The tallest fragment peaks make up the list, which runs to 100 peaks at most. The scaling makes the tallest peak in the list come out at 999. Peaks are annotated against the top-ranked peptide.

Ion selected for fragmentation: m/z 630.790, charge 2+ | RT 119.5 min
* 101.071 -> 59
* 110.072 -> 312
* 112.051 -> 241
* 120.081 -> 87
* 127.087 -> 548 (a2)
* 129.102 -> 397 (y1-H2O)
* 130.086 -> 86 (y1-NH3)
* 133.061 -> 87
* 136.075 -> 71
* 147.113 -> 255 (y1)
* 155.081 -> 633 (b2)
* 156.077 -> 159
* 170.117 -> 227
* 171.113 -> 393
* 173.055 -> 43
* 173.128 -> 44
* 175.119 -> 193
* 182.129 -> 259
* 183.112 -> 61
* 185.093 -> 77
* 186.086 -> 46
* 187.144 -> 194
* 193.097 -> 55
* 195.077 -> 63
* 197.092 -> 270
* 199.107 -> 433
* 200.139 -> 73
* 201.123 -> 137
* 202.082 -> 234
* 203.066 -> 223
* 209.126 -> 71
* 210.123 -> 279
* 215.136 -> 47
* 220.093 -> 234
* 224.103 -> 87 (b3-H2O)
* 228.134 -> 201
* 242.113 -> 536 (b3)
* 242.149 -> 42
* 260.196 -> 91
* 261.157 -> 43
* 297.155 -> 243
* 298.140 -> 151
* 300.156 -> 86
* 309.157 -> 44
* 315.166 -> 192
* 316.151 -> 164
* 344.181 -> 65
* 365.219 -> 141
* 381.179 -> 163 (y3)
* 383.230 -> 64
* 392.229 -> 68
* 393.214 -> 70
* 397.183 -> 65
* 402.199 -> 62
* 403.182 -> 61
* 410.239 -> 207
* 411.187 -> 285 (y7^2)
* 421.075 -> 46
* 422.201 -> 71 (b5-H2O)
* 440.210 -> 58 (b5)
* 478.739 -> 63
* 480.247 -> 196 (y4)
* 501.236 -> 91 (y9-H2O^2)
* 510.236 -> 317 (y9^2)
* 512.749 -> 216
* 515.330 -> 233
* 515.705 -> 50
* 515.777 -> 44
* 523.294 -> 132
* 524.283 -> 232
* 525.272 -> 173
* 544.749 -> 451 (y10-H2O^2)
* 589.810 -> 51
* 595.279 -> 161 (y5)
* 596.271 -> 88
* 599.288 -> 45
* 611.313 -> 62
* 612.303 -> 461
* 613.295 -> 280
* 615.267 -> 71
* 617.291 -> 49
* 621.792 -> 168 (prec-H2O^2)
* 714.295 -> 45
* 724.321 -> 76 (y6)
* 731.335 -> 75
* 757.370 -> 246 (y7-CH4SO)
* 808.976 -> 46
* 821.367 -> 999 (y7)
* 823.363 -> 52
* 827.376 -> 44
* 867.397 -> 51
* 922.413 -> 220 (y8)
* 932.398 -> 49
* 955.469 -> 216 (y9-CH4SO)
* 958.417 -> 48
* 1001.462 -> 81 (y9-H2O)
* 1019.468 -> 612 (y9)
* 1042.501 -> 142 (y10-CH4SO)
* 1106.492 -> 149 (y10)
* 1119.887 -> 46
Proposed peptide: GPSPTPEDVSM(+15.99)K [firm, 99%]
Modified residues: oxidation on M11; Calculated monoisotopic mass: 1259.5704 Da; Share of listed intensity explained: 43%; Protein: G2/mitotic-specific cyclin-B2 (CCNB2, O95067); Location: 90-101; Organism: Homo sapiens; Observed mass: 1259.565 Da; Order not shown by the fragments: G1-P2, S10-M11

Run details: Species: Homo sapiens. Recorded for this sample: extract: multidrug inhibitor bead kinase enrichment; method: 2 m monolithic silica-C18 column, Q Exactive. The sample was digested using trypsin. The fragments were produced by HCD.